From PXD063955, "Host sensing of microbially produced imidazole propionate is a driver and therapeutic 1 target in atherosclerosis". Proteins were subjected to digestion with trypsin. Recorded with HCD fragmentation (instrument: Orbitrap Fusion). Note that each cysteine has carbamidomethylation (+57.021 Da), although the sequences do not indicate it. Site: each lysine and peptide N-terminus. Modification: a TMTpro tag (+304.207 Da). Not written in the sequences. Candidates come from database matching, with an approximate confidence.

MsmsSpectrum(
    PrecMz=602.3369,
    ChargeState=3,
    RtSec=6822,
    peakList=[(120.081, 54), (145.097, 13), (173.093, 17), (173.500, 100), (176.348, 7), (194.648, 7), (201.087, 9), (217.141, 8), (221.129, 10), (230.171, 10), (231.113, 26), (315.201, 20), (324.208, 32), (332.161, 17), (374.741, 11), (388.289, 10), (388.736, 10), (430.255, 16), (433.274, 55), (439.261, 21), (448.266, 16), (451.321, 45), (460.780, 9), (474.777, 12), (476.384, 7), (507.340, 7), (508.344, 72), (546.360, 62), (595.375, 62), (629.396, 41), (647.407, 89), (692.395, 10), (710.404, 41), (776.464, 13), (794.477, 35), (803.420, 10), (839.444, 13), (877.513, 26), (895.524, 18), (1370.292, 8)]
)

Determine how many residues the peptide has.
Peptide length = 11 residues.

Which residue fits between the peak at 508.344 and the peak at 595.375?
Spacing 87.031 -> serine (S), residue mass 87.032.

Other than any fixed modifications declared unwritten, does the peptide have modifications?
Modifications to report: none.

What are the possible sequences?
QLTFTAEDSGK
Chance of being right: 0.99

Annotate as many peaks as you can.
y(1) 451.32, y(2) 508.34, y(3) 595.38, y(4) 710.40, y(5) 839.44, b(1) 433.27, b(2) 546.36, b(3) 647.41, b(4) 794.48, b(5) 895.52, y(4)-H2O 692.40, b(3)-H2O 629.40, b(4)-H2O 776.46, b(5)-H2O 877.51, internal TA-CO 145.10, internal TA 173.09, internal AE 201.09, immonium F 120.08

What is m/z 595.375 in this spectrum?
Ion: y(3). m/z: 595.375. Corresponds to the last 3 residues (SGK), charge 1+.

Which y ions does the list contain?
y1, y2, y3, y4 and y5.